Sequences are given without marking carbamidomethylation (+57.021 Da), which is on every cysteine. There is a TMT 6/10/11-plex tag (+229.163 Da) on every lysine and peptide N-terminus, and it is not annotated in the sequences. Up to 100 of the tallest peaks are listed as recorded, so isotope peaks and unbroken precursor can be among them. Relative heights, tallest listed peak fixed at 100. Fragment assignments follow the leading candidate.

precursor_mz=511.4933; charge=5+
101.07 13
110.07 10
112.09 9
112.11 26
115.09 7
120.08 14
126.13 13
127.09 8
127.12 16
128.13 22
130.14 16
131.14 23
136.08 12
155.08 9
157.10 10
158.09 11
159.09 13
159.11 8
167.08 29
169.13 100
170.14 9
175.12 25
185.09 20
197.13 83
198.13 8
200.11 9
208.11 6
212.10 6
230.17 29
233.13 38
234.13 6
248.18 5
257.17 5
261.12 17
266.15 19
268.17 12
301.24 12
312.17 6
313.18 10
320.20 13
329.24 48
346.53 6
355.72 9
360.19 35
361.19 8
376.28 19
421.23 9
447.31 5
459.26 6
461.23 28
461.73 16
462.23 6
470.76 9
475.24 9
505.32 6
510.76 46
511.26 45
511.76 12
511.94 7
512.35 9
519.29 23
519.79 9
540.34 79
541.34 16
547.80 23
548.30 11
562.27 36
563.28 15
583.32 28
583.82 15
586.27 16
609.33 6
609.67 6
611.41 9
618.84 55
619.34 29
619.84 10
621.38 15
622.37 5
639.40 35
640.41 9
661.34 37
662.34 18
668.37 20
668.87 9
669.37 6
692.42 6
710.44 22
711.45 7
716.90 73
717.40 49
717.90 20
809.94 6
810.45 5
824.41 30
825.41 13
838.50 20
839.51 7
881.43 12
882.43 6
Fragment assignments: y1 at 175.12 | y5 at 586.27 | y7(2+) at 421.23 | y8(2+) at 470.76 | y9(2+) at 519.29 | y9(3+) at 346.53 | y10(2+) at 547.80 | y11(2+) at 583.32 | y12(2+) at 618.84 | y13(2+) at 668.37 | y14(2+) at 716.90 | y16(2+) at 809.94 | b1 at 329.24 | b3 at 540.34 | b4 at 639.40 | b5 at 710.44 | b6 at 838.50 | y1-NH3 at 158.09 | y3-NH3 at 312.17 | a1 at 301.24 | a4 at 611.41 | int GP-CO at 127.09 | int GP at 155.08 | int PS-CO at 157.10 | int PS-H2O at 167.08 | int VP-CO at 169.13 | int PS at 185.09 | int VP at 197.13 | int PN at 212.10 | int PVA at 268.17 | Q immonium at 101.07 | R-NH3 immonium at 112.09 | intact tag at 230.17 | reporter at 126.13 | reporter at 127.12 | reporter at 128.13 | reporter at 130.14 | reporter at 131.14 | int VP-CO M+1 at 170.14 | int VP M+1 at 198.13 | y9(2+) M+1 at 519.79 | b3 M+1 at 541.34 | y10(2+) M+1 at 548.30 | y11(2+) M+1 at 583.82 | y12(2+) M+1 at 619.34 | y12(2+) M+2 at 619.84 | b4 M+1 at 640.41 | y13(2+) M+1 at 668.87 | y13(2+) M+2 at 669.37 | b5 M+1 at 711.45 | y14(2+) M+1 at 717.40 | y14(2+) M+2 at 717.90 | y16(2+) M+1 at 810.45 | b6 M+1 at 839.51
Top hit: VPNVAQPSVPVAAGPVVRPCPGR
P(correct): 99%
Alternative assignments: none
Modified residues: only the fixed ones
Monoisotopic mass: 2552.4212 Da
Matched intensity: 63%
Bonds covered: 16 of 22
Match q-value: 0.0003
Protein: Alpha-2-HS-glycoprotein (AHSG, A0ABI7YYG7)
Protein's organism: Felis catus
Order taken from the database: P2-N3, S8-V9, V17-R18, P19-G22

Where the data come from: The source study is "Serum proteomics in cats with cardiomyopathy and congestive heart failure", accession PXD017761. Species: Felis catus. Experimental condition: material: serum. Peptides were generated by digestion with trypsin. Note that the instrument was Q Exactive.